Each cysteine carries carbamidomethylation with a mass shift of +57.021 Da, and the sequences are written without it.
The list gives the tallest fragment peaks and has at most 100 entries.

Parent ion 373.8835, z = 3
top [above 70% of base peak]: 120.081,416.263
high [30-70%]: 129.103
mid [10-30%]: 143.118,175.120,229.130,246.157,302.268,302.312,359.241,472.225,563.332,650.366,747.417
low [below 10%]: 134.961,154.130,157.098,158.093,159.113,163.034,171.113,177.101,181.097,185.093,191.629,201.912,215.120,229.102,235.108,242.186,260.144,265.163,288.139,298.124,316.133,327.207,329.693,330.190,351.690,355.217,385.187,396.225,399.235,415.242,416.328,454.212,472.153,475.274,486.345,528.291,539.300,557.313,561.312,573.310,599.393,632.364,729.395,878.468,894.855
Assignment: LKMPSFGLAR
Confidence in the match: very strong
Molecular formula: C51H86N14O12S
Calculated mass: 1118.6270 Da
Intensity explained: 72%
Bond coverage: 8 of 9
Protein: Periaxin (PRX, Q9BXM0)
Residues: 1061-1070
Observed mass: 1118.629 Da
Residues the ladder does not order: L1-K2
Peak assignments: 175.120 is y1+, 246.157 is y2+, 359.241 is y3+, 416.263 is y4+, 563.332 is y5+, 650.366 is y6+, 747.417 is y7+, 242.186 is b2+, 557.313 is b5+, 158.093 is y1-NH3+, 229.130 is y2-NH3+, 399.235 is y4-NH3+, 355.217 is b3-H2O+, 539.300 is b5-H2O+, 143.118 is int. GL-CO, 157.098 is int. PS-CO, 171.113 is int. GL, 185.093 is int. PS, 229.102 is int. MP, 235.108 is int. SF, 260.144 is int. KM, 298.124 is int. MPS-H2O, 316.133 is int. MPS, 120.081 is Imm-F

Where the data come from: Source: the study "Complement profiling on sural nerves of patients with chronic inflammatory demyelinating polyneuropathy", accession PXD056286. Sample origin: Homo sapiens. The sample: material: sural nerve. Peptides were produced with trypsin as the protease. Mass spectrometer Q Exactive HF, fragmentation HCD.